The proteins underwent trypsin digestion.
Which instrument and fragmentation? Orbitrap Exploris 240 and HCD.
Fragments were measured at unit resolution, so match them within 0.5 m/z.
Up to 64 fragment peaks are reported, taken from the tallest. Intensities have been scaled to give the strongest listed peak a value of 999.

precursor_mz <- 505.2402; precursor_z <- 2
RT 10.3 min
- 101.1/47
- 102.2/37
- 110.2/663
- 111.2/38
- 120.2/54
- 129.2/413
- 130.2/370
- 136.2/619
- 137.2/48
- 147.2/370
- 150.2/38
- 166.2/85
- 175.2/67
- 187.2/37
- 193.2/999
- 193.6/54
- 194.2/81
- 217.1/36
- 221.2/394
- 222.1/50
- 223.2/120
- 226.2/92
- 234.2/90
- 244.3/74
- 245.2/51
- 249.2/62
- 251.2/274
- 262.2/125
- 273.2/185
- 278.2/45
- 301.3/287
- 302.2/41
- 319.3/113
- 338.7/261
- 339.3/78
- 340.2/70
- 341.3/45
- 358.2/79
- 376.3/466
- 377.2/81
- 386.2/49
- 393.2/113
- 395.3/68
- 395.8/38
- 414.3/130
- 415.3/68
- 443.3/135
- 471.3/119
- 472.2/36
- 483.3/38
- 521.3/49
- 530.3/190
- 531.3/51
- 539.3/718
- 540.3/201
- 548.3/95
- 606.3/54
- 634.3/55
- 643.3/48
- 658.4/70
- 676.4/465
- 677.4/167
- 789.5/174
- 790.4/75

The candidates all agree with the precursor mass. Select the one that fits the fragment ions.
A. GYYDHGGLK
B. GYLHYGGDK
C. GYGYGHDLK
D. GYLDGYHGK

Candidate B.

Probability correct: 0.99
Peaks accounted for:
Imm-H: 110.2
y1-H2O: 129.2
Imm-Y: 136.2
y1: 147.2
a2: 193.2
b2: 221.2
y2-H2O: 244.3
y2: 262.2
y3-H2O: 301.3
y3: 319.3
y6++: 338.7
y4-H2O: 358.2
y4: 376.3
y4 13C: 377.2
y7++: 395.3
a4: 443.3
b4: 471.3
b4 13C: 472.2
y5-H2O: 521.3
y5: 539.3
y5 13C: 540.3
a5: 606.3
b5: 634.3
y6-H2O: 658.4
y6: 676.4
y6 13C: 677.4
y7: 789.5
y7 13C: 790.4